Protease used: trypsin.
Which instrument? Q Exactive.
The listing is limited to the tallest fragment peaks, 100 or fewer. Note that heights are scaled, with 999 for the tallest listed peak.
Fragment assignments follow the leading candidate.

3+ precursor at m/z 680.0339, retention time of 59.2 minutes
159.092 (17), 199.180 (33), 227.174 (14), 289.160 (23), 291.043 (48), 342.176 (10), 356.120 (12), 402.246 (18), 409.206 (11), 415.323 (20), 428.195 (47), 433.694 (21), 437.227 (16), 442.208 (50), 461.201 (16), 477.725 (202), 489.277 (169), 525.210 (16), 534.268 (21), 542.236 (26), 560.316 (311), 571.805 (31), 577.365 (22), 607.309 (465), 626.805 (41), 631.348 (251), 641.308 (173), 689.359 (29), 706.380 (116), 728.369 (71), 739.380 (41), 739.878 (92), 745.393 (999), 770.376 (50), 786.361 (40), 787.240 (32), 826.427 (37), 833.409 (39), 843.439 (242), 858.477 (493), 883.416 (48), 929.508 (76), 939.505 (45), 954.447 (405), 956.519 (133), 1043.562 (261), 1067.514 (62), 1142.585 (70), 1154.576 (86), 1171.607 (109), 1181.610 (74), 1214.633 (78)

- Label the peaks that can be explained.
  289.160,y3 +GGR
402.246,y4 +L
489.277,y5 +S
560.316,y6 +A
631.348,y7 +A
745.393,y8 +N
858.477,y9 +L
929.508,y10 +A
1043.562,y11 +N
1171.607,y12 +Q
227.174,b2 +LL
728.369,y8-NH3
1154.576,y12-NH3
199.180,a2
342.176,internal QNV
428.195,internal PAMQ
542.236,internal PAMQN
641.308,internal PAMQNV

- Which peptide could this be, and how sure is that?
  LLPAMQNVQNALNAASLGGR [near certain]
Probably co-isolated: GGGSDWTYAWIHVPTFDK [z=3] - y3 409.206, y5 607.309, y6 706.380, y7 843.439, y8 956.519